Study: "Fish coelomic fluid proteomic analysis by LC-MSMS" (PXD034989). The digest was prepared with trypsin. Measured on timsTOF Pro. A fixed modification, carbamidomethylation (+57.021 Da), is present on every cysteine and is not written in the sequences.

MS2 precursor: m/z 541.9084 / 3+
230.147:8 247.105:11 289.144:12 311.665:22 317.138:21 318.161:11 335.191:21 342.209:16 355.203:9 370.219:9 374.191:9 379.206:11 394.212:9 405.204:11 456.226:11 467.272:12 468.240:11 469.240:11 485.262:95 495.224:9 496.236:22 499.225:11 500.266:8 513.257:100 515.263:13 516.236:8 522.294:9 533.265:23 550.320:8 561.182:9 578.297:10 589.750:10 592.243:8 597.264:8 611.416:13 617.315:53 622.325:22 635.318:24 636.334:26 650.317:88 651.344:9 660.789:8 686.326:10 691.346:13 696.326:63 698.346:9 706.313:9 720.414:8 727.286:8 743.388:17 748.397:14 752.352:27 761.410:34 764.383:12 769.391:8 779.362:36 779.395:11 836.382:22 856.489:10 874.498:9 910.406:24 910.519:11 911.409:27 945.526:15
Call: RCPVHMM(ox)YQETR (toss-up) / RCPVHM(ox)MYQETR (toss-up)
These differ only in where the modification sits.
Assignments under the best match: 289.144 = a2, 317.138 = b2, 405.204 = y3, 485.262 = a4, 496.236 = b4-NH3, 513.257 = b4, 516.236 = y4-NH3, 533.265 = y4, 622.325 = a5, 650.317 = b5, 696.326 = y5, 779.362 = y6-CH4SO, 910.406 = y7-CH4SO, 911.409 = y7-CH4SO M+1
Apparently also in the isolation window: HALGAQGISTK, charge 2, m/z 541.80; its peaks: 335.191 = y3, 379.206 = b4, 578.297 = b6, 761.410 = y8, 874.498 = y9, 945.526 = y10